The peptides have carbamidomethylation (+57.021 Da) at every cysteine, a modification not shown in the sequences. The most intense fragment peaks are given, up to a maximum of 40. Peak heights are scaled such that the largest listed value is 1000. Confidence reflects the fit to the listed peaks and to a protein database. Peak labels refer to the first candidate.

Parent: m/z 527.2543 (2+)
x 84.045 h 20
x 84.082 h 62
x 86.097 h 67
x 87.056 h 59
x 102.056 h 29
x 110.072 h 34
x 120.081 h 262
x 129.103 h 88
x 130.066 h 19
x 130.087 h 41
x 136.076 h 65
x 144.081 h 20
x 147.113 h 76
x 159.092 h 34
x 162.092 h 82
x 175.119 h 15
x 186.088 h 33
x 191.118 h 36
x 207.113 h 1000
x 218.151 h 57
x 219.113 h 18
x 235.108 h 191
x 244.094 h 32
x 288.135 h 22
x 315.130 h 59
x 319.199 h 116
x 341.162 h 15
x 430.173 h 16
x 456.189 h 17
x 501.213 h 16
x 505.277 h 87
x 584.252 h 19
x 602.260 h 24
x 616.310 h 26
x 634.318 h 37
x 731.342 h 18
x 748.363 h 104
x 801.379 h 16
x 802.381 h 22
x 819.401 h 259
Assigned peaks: 147.113 y1; 218.151 y2; 319.199 y3; 505.277 y4; 634.318 y5; 748.363 y6; 819.401 y7; 235.108 b2; 129.103 y1-18; 130.087 y1-17; 616.310 y5-18; 731.342 y6-17; 802.381 y7-17; 288.135 b3-18; 207.113 a2; 186.088 internal AN; 191.118 internal FA-28; 219.113 internal FA; 244.094 internal NE; 315.130 internal ANE; 430.173 internal NEW; 501.213 internal ANEW; 84.045 imm. E-18; 84.082 imm. K-17; 87.056 imm. N; 102.056 imm. E; 120.081 imm. F; 159.092 imm. W
Best candidate: SFANEWTAK
Chance of being right: 0.99
Modifications: none | Formula: C48H68N12O15 | Mass error: +1.3 ppm | Cleavages seen: 7 of 8 | Precursor neutral mass: 1052.494 Da | Stretches of unproven order: S1-F2

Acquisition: The biological source of the sample is Fusarium graminearum. For digestion, trypsin was used. Mass spectrometer used: Q Exactive.